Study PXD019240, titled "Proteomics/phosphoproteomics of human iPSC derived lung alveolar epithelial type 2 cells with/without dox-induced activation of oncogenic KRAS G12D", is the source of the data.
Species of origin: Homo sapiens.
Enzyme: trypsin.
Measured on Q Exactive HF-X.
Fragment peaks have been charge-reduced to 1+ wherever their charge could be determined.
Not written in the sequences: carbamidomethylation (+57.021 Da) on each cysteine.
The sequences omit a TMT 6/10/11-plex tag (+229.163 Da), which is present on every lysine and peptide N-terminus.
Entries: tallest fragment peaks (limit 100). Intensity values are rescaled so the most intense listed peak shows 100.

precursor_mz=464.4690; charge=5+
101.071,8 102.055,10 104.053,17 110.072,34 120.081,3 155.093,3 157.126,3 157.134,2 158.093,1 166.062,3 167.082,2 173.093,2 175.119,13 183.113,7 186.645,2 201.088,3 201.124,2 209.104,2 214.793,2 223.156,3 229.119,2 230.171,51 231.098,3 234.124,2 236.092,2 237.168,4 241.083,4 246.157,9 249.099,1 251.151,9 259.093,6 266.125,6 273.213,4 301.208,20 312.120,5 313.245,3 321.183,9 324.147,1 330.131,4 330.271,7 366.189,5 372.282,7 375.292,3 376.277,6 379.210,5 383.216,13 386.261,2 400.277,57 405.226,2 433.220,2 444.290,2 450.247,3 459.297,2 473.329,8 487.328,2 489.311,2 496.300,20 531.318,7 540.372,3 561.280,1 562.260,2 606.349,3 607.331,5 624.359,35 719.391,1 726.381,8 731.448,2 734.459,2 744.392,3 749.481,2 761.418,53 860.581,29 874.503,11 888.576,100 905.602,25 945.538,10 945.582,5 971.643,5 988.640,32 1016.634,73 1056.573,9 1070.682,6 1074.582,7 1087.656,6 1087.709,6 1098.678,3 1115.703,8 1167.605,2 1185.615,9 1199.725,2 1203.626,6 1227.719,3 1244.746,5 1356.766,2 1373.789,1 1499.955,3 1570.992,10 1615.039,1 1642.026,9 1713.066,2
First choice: AVMKQVEEALHQLHAR - almost certain
Monoisotopic mass: 2317.3094 Da | Precursor mass error: -0.4 ppm | Matched intensity: 80% | Bonds covered: 15 of 15 | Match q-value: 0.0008 | Neutral mass: 2317.309 Da
What each peak is: b4 = 888.576, b5 = 1016.634, b2 = 400.277, y6 = 761.418, cleaved tag = 230.171, y5 = 624.359, immonium H = 110.072, a5 = 988.640, a4 = 860.581, b1 = 301.208, y4 = 496.300, immonium M = 104.053, y1 = 175.119, y3 = 383.216, y7 = 874.503, y8 = 945.538, immonium E = 102.055, y10-H2O = 1185.615, y9-H2O = 1056.573, y2 = 246.157, LH internal = 251.151, immonium Q = 101.071, b6 = 1115.703, b3 = 531.318, a2 = 372.282, y9 = 1074.582, HQ internal = 266.125, a6 = 1087.709, EE internal = 259.093, y10 = 1203.626, y5-NH3 = 607.331, LHQ internal = 379.210, EEA-H2O internal = 312.120, b7 = 1244.746, y3-NH3 = 366.189, EEA internal = 330.131, a1 = 273.213, EE-H2O internal = 241.083, ALHQ internal = 450.247, EA internal = 201.088, b7-NH3 = 1227.719, EE-CO internal = 231.098, LH-CO internal = 223.156, y6-NH3 = 744.392, b6-NH3 = 1098.678, VE internal = 229.119, EA-CO internal = 173.093, VE-CO internal = 201.124, b8-NH3 = 1356.766, MK internal = 489.311, HA internal = 209.104, b8 = 1373.789, y1-NH3 = 158.093